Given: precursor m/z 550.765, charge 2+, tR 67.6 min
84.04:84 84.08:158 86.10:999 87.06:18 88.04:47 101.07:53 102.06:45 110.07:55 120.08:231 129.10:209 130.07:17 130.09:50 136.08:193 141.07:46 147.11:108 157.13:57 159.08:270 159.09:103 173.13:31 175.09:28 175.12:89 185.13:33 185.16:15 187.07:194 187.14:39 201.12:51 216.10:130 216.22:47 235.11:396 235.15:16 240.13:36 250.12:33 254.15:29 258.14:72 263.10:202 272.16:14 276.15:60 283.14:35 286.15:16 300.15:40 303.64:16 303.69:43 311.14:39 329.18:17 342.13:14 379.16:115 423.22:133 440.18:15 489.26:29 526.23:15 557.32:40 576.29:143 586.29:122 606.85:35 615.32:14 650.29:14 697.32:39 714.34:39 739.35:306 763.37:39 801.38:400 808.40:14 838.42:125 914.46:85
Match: DAISQYFEK
Reliability: secure, 99%
Modified residues: none
Protein: Asparagine--oxo-acid transaminase (aspB, Q8DTM1)
Observed mass: 1099.515 Da
Order not shown by the fragments: D1-A2
Annotation:
147.11: y1 +K
276.15: y2 +E
423.22: y3 +F
586.29: y4 +Y
714.34: y5 +Q
801.38: y6 +S
914.46: y7 +I
187.07: b2 +DA
300.15: b3 +I
129.10: y1-H2O
130.09: y1-NH3
258.14: y2-H2O
697.32: y5-NH3
88.04: a1
159.08: a2
272.16: a3
157.13: internal-AI-CO
173.13: internal-IS-CO
185.13: internal-AI
201.12: internal-IS
216.10: internal-SQ
283.14: internal-YF-CO
311.14: internal-YF
329.18: internal-ISQ
379.16: internal-SQY
440.18: internal-YFE
526.23: internal-SQYF
84.04: imm E-H2O
84.08: imm K-NH3
86.10: imm L/I
101.07: imm Q
102.06: imm E
120.08: imm F
136.08: imm Y

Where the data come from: The sample was sourced from Streptococcus mutans serotype C. Experimental condition: material: cytoplasmic membrane; medium: Terleckyj defined medium; genotype: wild type. Cleaved with trypsin. Recorded on Q Exactive HF.